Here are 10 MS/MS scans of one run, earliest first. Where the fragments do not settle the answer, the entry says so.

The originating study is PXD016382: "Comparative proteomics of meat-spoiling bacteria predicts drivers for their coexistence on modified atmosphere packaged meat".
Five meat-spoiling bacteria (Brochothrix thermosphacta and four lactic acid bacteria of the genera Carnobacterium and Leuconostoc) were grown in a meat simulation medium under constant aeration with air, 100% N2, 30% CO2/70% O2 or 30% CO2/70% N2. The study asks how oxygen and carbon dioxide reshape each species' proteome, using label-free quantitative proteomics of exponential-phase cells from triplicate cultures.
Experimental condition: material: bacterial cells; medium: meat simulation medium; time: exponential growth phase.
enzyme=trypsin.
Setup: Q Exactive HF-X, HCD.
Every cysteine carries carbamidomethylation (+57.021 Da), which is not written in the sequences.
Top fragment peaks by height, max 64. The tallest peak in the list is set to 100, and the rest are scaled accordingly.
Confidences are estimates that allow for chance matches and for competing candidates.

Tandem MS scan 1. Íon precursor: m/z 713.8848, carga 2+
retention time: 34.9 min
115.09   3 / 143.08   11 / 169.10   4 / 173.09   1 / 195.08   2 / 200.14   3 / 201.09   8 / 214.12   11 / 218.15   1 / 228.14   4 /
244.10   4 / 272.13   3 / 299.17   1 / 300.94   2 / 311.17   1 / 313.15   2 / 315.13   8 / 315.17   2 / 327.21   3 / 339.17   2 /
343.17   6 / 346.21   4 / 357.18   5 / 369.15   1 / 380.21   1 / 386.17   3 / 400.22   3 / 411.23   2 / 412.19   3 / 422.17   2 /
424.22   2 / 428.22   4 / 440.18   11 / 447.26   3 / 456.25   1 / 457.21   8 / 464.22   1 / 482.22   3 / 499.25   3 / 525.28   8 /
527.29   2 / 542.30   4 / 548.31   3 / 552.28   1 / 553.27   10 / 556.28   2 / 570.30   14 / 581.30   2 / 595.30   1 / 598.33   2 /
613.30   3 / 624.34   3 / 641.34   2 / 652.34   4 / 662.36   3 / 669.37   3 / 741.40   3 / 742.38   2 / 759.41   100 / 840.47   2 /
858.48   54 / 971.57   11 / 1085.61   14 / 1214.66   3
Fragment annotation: no ion series assigned
Match: no peptide assigned

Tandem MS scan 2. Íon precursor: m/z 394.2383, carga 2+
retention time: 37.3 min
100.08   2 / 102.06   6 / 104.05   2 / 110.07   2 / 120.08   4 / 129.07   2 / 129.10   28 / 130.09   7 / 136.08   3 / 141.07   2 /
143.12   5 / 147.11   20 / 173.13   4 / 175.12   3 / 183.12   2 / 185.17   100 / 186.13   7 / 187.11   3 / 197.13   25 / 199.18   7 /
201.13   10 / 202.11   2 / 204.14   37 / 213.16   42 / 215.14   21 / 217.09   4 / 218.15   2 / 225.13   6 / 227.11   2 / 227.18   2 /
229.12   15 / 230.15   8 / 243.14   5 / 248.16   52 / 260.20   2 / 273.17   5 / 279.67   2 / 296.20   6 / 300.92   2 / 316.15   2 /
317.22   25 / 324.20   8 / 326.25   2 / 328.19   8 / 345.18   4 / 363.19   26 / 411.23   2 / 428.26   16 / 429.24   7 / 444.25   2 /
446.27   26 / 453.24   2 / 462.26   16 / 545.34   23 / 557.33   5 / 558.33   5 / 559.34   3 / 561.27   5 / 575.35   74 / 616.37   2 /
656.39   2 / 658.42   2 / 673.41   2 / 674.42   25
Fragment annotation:
147.11 y(1)
204.14 y(2)
317.22 y(3)
446.27 y(4)
545.34 y(5)
273.17 y(5)²⁺
658.42 y(6)
243.14 b(2)
129.10 y(1)-H2O
130.09 y(1)-NH3
186.13 y(2)-H2O
187.11 y(2)-NH3
428.26 y(4)-H2O
429.24 y(4)-NH3
225.13 b(2)-H2O
324.20 b(3)-H2O
453.24 b(4)-H2O
102.06 a(1)
215.14 a(2)
Match: ELVEIGK (prob. 90%)
Backbone bonds with an ion: 6 of 6

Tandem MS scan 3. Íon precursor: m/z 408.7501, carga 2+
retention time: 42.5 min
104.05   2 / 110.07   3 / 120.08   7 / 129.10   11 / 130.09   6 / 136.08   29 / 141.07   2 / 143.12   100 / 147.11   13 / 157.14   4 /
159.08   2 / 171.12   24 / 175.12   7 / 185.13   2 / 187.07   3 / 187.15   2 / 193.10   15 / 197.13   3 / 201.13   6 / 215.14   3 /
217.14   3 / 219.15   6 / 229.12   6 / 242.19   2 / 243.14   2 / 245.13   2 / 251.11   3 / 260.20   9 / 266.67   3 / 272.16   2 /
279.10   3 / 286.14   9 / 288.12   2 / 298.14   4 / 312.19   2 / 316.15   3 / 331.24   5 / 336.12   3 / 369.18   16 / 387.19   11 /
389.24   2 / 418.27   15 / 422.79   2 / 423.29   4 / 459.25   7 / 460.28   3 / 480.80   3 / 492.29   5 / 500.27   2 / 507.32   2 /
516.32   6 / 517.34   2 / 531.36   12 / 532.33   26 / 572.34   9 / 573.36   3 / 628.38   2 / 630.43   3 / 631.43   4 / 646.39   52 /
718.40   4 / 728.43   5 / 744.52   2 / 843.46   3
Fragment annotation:
147.11 y(1)
260.20 y(2)
418.27 y(4)
531.36 y(5)
646.39 y(6)
171.12 b(2)
286.14 b(3)
129.10 y(1)-H2O
130.09 y(1)-NH3
242.19 y(2)-H2O
201.13 y(4)-NH3²⁺
628.38 y(6)-H2O
143.12 a(2)
141.07 internal-SA-H2O
157.14 internal-AI-CO
159.08 internal-SA
185.13 internal-AI
229.12 internal-LD
272.16 internal-ISA
298.14 internal-DIS-H2O
316.15 internal-DIS
387.19 internal-DISA
Match: GLDISAIK (prob. 85%); alternatively something unlisted (prob. 15%)
Backbone bonds with an ion: 5 of 7
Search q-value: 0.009
Probably co-isolated: GYYDGVIFHR (3+, m/z 409.54): y(1) 175.12, y(3) 459.25, y(4) 572.34, y(6) 728.43, y(7) 843.46

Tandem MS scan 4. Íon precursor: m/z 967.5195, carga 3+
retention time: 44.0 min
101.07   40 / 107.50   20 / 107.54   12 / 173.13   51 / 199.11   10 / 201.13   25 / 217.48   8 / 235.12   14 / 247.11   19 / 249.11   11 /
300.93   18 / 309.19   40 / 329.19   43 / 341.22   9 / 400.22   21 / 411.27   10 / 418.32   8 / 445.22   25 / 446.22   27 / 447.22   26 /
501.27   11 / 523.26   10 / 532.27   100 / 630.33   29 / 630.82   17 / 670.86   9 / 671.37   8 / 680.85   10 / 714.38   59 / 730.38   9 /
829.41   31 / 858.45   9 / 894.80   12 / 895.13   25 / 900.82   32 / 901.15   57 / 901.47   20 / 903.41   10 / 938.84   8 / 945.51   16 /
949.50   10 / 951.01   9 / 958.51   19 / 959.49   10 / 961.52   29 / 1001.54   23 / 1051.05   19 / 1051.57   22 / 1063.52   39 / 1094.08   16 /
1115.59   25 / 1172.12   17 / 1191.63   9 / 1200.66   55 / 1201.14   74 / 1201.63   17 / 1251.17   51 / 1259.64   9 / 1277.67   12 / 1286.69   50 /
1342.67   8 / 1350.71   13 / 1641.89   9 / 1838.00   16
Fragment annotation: no ion series assigned
Match: none found

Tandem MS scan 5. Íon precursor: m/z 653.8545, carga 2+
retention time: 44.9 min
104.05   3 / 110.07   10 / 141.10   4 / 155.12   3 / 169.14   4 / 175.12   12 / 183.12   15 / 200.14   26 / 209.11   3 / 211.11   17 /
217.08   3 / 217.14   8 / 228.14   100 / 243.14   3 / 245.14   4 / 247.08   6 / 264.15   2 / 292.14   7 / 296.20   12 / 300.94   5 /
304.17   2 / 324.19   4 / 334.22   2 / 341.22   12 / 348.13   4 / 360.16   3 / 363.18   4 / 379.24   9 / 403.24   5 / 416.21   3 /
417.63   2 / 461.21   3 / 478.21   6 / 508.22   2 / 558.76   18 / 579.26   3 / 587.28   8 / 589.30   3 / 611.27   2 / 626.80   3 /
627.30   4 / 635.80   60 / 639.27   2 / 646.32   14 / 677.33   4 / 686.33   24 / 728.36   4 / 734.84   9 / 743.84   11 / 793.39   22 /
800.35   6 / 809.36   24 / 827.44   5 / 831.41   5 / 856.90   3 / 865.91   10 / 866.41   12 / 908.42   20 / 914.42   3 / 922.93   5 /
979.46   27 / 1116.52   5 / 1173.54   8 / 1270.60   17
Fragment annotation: no ion series assigned
Match: unidentified

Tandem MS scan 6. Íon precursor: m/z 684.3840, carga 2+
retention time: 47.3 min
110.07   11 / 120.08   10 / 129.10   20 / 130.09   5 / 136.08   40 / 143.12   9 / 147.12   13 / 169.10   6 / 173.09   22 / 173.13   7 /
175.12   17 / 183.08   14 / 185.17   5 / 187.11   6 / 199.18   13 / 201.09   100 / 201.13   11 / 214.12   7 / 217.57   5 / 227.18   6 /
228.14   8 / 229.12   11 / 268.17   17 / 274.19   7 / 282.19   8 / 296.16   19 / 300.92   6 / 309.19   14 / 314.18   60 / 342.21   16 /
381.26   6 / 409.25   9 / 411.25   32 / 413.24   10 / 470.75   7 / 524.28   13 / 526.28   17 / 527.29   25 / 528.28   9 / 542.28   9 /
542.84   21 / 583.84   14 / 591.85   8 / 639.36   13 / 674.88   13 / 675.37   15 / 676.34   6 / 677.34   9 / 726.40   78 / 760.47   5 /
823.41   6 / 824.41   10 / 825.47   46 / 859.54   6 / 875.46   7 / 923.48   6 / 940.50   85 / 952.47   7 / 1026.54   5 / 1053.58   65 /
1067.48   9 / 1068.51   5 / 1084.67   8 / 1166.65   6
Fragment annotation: no ion series assigned
Match: no confident match

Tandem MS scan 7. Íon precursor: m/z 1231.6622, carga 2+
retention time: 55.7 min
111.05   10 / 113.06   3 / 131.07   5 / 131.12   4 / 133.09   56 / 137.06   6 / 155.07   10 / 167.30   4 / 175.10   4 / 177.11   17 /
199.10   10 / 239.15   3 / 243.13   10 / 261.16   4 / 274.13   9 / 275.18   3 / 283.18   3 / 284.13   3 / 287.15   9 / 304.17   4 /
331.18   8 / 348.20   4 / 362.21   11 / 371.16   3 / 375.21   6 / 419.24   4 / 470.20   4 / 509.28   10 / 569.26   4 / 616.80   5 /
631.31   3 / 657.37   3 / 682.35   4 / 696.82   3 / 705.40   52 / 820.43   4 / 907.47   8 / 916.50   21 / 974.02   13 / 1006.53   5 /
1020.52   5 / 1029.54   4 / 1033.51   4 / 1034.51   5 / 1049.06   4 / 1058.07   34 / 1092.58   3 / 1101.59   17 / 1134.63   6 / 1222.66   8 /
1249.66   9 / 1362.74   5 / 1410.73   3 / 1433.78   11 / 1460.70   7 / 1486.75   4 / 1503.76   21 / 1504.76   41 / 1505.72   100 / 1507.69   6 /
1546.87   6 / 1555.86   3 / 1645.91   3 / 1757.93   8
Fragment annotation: no ion series assigned
Match: no peptide assigned

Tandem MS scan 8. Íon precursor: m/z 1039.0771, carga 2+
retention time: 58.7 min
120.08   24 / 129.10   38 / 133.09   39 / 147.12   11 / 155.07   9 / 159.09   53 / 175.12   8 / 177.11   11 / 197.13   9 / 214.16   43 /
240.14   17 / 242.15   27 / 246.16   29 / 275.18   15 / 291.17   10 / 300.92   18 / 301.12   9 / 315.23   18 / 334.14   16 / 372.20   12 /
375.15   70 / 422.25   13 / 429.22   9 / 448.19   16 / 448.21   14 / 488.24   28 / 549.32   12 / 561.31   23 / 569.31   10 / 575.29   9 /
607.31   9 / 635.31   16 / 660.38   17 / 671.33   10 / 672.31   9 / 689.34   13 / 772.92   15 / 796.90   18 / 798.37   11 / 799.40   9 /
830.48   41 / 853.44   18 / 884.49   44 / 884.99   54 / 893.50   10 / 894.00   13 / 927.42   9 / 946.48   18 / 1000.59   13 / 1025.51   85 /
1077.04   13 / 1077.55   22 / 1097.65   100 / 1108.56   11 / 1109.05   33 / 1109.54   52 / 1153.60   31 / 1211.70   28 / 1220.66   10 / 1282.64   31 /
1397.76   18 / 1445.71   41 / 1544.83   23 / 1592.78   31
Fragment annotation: no ion series assigned
Match: no reliable match

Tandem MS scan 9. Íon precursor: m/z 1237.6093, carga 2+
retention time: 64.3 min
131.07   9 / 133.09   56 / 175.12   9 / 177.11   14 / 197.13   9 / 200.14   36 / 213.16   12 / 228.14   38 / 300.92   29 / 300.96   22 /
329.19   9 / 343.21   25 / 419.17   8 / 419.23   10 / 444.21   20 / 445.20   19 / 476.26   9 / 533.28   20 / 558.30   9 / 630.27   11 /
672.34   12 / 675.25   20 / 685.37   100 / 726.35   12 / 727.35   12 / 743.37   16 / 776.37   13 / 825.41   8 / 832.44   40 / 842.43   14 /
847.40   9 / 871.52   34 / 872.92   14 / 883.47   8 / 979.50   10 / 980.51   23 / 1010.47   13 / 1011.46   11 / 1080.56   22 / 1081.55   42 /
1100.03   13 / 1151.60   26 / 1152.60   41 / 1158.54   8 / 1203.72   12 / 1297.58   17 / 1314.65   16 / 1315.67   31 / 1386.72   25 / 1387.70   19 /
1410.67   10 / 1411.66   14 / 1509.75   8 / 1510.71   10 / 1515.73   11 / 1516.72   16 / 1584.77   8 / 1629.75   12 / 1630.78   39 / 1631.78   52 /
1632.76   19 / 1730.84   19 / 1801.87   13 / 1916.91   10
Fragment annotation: no ion series assigned
Match: not identified

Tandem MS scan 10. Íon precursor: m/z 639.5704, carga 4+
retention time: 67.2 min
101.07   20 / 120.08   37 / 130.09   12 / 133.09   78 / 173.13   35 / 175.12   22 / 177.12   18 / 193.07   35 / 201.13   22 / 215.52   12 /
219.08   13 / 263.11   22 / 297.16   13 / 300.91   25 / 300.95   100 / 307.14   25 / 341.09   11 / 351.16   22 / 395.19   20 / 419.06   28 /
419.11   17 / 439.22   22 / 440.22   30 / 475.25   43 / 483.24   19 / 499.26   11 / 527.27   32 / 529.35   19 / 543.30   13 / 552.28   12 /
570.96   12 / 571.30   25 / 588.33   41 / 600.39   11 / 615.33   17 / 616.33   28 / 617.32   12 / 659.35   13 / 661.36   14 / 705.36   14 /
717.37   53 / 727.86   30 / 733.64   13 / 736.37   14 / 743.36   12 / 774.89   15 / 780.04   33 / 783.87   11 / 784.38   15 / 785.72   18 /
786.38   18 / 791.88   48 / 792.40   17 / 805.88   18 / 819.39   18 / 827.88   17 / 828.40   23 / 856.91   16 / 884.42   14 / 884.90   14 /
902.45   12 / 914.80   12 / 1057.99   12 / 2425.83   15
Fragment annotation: no ion series assigned
Match: not identified